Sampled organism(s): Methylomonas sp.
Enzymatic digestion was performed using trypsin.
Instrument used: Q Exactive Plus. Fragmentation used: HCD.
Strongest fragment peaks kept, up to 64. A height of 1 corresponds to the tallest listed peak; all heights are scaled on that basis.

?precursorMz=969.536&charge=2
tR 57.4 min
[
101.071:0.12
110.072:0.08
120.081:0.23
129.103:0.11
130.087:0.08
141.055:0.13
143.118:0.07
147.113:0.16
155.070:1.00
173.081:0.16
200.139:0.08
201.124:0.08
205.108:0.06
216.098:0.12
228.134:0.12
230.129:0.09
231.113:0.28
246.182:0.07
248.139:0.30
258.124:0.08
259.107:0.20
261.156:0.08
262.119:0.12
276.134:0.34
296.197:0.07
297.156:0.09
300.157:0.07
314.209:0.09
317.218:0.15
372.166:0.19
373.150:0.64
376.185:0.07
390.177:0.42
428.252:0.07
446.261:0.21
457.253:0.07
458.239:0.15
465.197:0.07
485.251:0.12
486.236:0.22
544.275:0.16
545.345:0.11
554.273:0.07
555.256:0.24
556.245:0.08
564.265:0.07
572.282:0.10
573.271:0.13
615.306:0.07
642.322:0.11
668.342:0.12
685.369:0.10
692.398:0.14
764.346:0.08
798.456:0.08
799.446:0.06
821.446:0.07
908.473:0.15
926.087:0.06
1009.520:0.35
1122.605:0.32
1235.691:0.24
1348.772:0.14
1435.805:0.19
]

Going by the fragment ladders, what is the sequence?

The precursor ion (m/z 969.536, charge 2+) has a neutral mass of 1937.057 Da.

Starting from water plus a proton (19.018), the y series reads from the C-terminus:
y1 147.113: +128.095 = K
y2 246.182: +99.069 = V
y3 317.218: +71.036 = A
y4 446.261: +129.043 = E
y6 692.398: +246.137 = tentatively F + V, order unknown
y7 821.446: +129.048 = E
y8 908.473: +87.027 = S
y9 1009.520: +101.047 = T
y10 1122.605: +113.085 = L/I
y11 1235.691: +113.086 = L/I
y12 1348.772: +113.081 = L/I
y13 1435.805: +87.033 = S
MH+ - last y ion: 502.26 = a gap (residues unknown)

b ladder (N-terminus first), start = proton (1.007):
b2 276.134: +275.127 = tentatively F + Q, or K + M(+15.99), order unknown
b3 390.177: +114.043 = N

Across the two ladders, b 390.177 to the complement of y 1435.805: 113.09 = L/I

These singly charged ions give only part of the sequence: (275.127 Da)NLSLLLTSE(246.137 Da)EAVK. Mass does not tell L from I, so L stands for either.

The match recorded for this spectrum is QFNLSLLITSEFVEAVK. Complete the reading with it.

The gap of 275.127 is QF, calculated 275.127.
The gap of 246.137 is FV, calculated 246.137.
Peptide mass: 1937.051 Da (calculated).

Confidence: secure
Matched peaks: 101.071 a(1), 120.081 F immonium, 129.103 y(1)-H2O, 130.087 y(1)-NH3, 147.113 y(1), 200.139 internal NL-CO, 201.124 internal LS, 228.134 internal NL, 246.182 y(2), 248.139 a(2), 258.124 b(2)-H2O, 259.107 b(2)-NH3, 262.119 internal FN, 276.134 b(2), 296.197 internal LSL-H2O, 300.157 internal VEA, 314.209 internal LSL, 317.218 y(3), 372.166 b(3)-H2O, 373.150 b(3)-NH3, 376.185 internal EFV, 390.177 b(3), 428.252 y(4)-H2O, 446.261 y(4), 465.197 internal TSEF, 485.251 b(4)-H2O, 486.236 b(4)-NH3, 572.282 b(5)-H2O, 573.271 b(5)-NH3, 685.369 b(6)-H2O, 692.398 y(6), 798.456 b(7)-H2O, 821.446 y(7), 908.473 y(8), 1009.520 y(9), 1122.605 y(10), 1235.691 y(11), 1348.772 y(12), 1435.805 y(13)